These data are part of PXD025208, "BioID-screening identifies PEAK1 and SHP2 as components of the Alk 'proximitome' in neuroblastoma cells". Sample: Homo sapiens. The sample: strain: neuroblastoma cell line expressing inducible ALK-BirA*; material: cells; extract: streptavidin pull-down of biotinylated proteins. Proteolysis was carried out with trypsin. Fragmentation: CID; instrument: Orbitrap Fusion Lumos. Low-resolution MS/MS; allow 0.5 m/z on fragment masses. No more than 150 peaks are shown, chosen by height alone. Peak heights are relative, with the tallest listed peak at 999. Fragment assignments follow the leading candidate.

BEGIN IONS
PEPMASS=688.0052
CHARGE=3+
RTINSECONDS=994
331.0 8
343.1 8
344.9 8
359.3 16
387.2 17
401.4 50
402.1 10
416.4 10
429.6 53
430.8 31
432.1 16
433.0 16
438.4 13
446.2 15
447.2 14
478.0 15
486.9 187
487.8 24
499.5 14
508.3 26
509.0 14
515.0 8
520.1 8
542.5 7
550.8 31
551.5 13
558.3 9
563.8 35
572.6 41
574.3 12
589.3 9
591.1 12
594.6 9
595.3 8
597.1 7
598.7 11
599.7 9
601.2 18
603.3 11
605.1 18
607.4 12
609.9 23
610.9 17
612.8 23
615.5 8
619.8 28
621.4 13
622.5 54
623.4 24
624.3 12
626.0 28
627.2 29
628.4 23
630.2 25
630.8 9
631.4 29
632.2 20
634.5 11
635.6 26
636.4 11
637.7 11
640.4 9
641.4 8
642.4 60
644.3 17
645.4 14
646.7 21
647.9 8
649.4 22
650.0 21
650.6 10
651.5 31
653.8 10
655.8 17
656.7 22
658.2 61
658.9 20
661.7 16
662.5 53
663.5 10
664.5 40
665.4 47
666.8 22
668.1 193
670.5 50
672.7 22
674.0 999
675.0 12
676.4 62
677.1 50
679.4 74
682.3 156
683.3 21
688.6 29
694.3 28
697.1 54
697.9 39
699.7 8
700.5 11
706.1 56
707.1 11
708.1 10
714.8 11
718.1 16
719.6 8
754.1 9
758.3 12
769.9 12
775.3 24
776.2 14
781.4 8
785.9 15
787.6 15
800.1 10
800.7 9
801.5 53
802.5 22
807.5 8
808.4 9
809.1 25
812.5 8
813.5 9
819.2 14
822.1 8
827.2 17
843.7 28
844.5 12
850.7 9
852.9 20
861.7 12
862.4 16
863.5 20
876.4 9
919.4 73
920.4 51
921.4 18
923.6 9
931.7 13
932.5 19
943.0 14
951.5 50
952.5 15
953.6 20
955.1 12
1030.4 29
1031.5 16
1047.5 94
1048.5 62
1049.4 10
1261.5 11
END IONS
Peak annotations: y8 = 775.3 | y10 +GS = 919.4 | y11 +Q = 1047.5 | b4 = 664.5 | b5 +H = 801.5 | precursor-H2O^3+ = 682.3 | y8 iso1 = 776.2 | b5 iso1 = 802.5 | y10 iso1 = 920.4 | y11 iso1 = 1048.5
Suggested sequence: [+304.2071]-QSSGHGR[+0.9840]QGSGSGQSPSR (0.70) or [+304.2071]-QSSGHGRQ[+0.9840]GSGSGQSPSR (0.10) or [+304.2071]-Q[+0.9840]SSGHGRQGSGSGQSPSR (0.05)
Organism: Homo sapiens
Observed mass: 2060.994 Da